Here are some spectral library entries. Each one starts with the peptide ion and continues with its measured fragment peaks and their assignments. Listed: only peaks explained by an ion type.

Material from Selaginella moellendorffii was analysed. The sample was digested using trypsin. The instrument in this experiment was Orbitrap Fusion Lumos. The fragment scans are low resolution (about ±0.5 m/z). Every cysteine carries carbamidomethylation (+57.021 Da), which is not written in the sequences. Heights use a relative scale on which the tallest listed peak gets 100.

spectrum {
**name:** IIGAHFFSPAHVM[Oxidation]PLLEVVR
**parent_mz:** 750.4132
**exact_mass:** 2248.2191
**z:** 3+
mass | RelativeIntensity | Ion
590.0 | 41.6 | b(11)^2
605.2 | 13.9 | y(10)^2
632.6 | 44.6 | y(16)^3
639.6 | 40.3 | b(6) or b(12)^2
689.2 | 18.6 | y(12)^2
713.2 | 79.1 | b(13)^2 or y(19)^3
732.7 | 63.2 | y(13)^2
806.3 | 38.2 | y(14)^2
825.7 | 43.6 | y(7)
826.7 | 27.4 | y(7) isotope
879.9 | 100.0 | y(15)^2
948.4 | 58.4 | y(16)^2
972.8 | 31.9 | y(8)
973.8 | 19.6 | y(8) isotope
989.0 | 12.7 | b(18)^2
1012.5 | 45.2 | y(18)^2
1041.7 | 18.7 | b(10)
1042.8 | 11.1 | b(10) isotope
1071.9 | 10.5 | y(9)
}
Conf.: confident, 99%

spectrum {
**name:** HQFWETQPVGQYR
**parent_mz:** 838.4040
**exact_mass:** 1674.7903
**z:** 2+
mass | RelativeIntensity | Ion
719.7 | 82.9 | y(6)
720.6 | 31.5 | y(6) isotope
1077.6 | 24.3 | y(9)
1263.9 | 73.8 | y(10)
1411.0 | 100.0 | y(11)
}
Conf.: confident, 99%

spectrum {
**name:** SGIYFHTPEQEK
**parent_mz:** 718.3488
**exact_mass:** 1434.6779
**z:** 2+
mass | RelativeIntensity | Ion
508.5 | 4.0 | y(8)^2
568.3 | 4.9 | b(5)
581.2 | 10.4 | b(10)^2 or y(9)-H2O^2
590.0 | 23.4 | y(9)^2
630.5 | 25.2 | y(5)
631.5 | 9.9 | y(5) isotope
677.5 | 6.4 | a(6)
705.5 | 9.5 | b(6)
709.7 | 100.0 | precursor-H2O^2
731.5 | 14.0 | y(6)
806.5 | 20.2 | b(7)
807.5 | 12.6 | b(7) isotope
850.6 | 16.6 | y(7)-H2O
868.7 | 28.8 | y(7)
869.7 | 17.4 | y(7) isotope
1015.7 | 15.8 | y(8)
}
Conf.: confident, 99%

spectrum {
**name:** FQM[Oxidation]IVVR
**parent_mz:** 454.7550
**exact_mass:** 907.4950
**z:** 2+
mass | RelativeIntensity | Ion
259.2 | 9.5 | b(2)-NH3
276.3 | 33.5 | b(2)
373.4 | 18.4 | y(3)
381.3 | 9.4 | y(6)^2
423.1 | 30.3 | b(3)
445.9 | 82.3 | precursor-H2O^2
486.5 | 23.3 | y(4)
487.5 | 5.9 | y(4) isotope
633.5 | 100.0 | y(5)
634.5 | 27.5 | y(5) isotope
734.6 | 8.1 | b(6)
744.5 | 11.6 | y(6)-NH3
}
Conf.: confident, 99%

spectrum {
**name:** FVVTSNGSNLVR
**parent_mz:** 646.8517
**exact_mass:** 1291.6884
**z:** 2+
mass | RelativeIntensity | Ion
247.3 | 12.0 | b(2)
274.2 | 13.0 | y(2)
346.3 | 19.4 | b(3)
447.4 | 12.8 | b(4)
506.4 | 10.8 | a(5)
524.0 | 76.2 | y(10)^2
534.3 | 11.2 | b(5)
638.1 | 84.4 | precursor-H2O^2
759.6 | 40.6 | y(7)
760.5 | 14.1 | y(7) isotope
846.6 | 37.5 | y(8)
847.7 | 17.3 | y(8) isotope
947.7 | 100.0 | y(9)
948.6 | 29.7 | y(9) isotope
1046.8 | 81.3 | y(10)
1047.8 | 35.7 | y(10) isotope
1118.8 | 12.7 | b(11)
}
Conf.: confident, 99%